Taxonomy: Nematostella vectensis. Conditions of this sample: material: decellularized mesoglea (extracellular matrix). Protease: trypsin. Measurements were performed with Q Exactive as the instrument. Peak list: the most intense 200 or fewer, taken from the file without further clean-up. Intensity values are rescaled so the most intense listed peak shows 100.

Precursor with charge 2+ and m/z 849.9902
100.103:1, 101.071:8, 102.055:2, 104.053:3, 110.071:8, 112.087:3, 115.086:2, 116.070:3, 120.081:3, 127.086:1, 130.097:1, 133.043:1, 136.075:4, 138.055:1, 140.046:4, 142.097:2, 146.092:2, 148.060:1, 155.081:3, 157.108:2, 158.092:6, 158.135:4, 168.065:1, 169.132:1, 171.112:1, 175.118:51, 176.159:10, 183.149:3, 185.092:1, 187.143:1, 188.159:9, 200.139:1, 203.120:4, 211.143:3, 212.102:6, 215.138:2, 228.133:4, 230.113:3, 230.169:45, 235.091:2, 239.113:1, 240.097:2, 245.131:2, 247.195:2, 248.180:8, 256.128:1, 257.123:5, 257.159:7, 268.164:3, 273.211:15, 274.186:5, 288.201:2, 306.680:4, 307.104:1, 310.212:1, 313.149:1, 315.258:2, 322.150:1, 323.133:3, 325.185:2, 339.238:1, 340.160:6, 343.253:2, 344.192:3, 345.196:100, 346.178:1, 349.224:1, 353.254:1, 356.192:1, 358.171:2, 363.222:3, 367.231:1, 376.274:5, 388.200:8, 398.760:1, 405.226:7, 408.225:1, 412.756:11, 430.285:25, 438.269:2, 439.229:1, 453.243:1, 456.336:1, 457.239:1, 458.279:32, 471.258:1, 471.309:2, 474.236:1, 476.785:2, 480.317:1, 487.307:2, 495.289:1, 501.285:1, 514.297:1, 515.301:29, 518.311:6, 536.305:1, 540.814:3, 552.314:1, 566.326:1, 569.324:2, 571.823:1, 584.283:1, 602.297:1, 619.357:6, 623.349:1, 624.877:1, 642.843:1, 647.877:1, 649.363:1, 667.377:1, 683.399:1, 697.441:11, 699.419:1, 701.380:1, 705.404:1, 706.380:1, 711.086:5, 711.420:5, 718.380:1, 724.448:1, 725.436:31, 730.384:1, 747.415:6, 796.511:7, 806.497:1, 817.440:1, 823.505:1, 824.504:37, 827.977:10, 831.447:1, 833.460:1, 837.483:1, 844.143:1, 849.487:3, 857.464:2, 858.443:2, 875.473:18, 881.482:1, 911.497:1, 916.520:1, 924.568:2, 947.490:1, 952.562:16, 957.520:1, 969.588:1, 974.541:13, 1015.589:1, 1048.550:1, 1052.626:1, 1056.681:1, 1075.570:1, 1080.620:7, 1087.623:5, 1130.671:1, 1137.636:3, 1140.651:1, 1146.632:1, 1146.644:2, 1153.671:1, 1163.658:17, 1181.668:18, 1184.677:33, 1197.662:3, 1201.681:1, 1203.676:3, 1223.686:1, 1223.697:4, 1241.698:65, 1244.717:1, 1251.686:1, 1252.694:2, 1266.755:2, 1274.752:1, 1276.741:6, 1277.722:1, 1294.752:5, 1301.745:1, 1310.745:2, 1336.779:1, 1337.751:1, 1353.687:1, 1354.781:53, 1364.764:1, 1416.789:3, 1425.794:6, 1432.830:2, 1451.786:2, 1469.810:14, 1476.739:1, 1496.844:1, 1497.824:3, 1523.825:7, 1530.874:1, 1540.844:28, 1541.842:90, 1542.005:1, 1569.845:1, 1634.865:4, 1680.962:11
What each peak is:
175.118	y1
274.186	y2
405.226	y3
518.311	y4
619.357	y5
747.415	y6
875.473	y7
974.541	y8
1087.623	y9
1184.677	y10
1241.698	y11
1354.781	y12
345.196	b1
458.279	b2
515.301	b3
725.436	b5
824.504	b6
952.562	b7
1080.620	b8
1181.668	b9
1294.752	b10
1425.794	b11
157.108	y1-18
158.092	y1-17
257.159	y2-17
388.200	y3-17
501.285	y4-17
730.384	y6-17
857.464	y7-18
858.443	y7-17
957.520	y8-17
1223.697	y11-18
1336.779	y12-18
1337.751	y12-17
806.497	b6-18
1163.658	b9-18
1276.741	b10-18
1277.722	b10-17
430.285	a2
487.307	a3
697.441	a5
796.511	a6
924.568	a7
1052.626	a8
1153.671	a9
1266.755	a10
127.086	int GP-28
155.081	int GP
171.112	int IG
183.149	int PL-28
187.143	int TI-28
200.139	int VQ-28
211.143	int PL
212.102	int QT-18
215.138	int TI
228.133	int VQ
230.113	int QT
245.131	int IM
257.123	int QQ
268.164	int IGP
310.212	int PLV
340.160	int QQT-18
346.178	int TIM
356.192	int VQQ
358.171	int QQT
367.231	int GPLV
438.269	int PLVQ
457.239	int VQQT
471.258	int QQTI
474.236	int QTIM
566.326	int PLVQQ
667.377	int PLVQQT
101.071	imm Q
104.053	imm M
112.087	imm R-17
230.169	tag ion
First choice: (tmt)-DIGPLVQQTIMVR (confidence 99%)
Modified residues: a TMT 6/10/11-plex tag on the N-terminus | Formula: C72[13C]4H132N19[15N]O21S | Calculated mass: 1697.9701 Da | Intensity explained: 65% | Backbone bonds with an ion: 12 of 12 | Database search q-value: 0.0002 | Protein: Integrin alpha-2 domain-containing protein (NEMVEDRAFT_v1g196726, A7RG71) | Position in protein: 784-796 | Measured neutral mass: 1697.966 Da | Order not shown by the fragments: none